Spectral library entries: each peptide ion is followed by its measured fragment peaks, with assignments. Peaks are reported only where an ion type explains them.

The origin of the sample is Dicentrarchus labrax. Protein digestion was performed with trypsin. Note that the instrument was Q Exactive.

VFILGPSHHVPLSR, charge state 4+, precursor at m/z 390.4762
110.072 31 immonium H
120.081 100 immonium F
175.119 18 y(1)
219.149 28 a(2)
233.165 31 int FI-CO
236.648 14 y(4)^2
237.135 5 int HV
245.124 4 y(2)-NH3
247.144 15 b(2)
261.160 7 int FI
262.151 8 y(2)
275.125 4 int HH
375.235 8 y(3)
379.173 6 int GPSH
423.241 9 y(7)^2
472.288 66 y(4)
515.283 10 y(9)^2
543.794 21 y(10)^2
571.357 22 y(5)
600.336 14 y(11)^2
708.415 40 y(6)
845.475 8 y(7)
932.506 7 y(8)
Reliability: firm, 99%

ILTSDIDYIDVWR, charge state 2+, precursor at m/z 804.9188
136.076 8 immonium Y
171.076 9 int TS-H2O
175.119 17 y(1)
187.144 8 int LT-CO
189.087 6 int TS
199.180 100 a(2)
201.123 15 int DI-CO
215.139 11 int LT
227.175 58 b(2)
229.118 6 int DI
286.103 16 int TSD-H2O
304.114 26 int TSD
328.223 10 b(3)
344.171 7 y(2)-NH3
361.198 15 y(2)
417.198 12 int LTSD
460.267 43 y(3)
512.271 12 b(5)-H2O
530.283 11 b(5)
575.293 26 y(4)
688.379 28 y(5)
851.441 63 y(6)
966.467 75 y(7)
1079.554 40 y(8)
1194.577 26 y(9)
1281.611 35 y(10)
1382.659 68 y(11)
Reliability: firm, 99%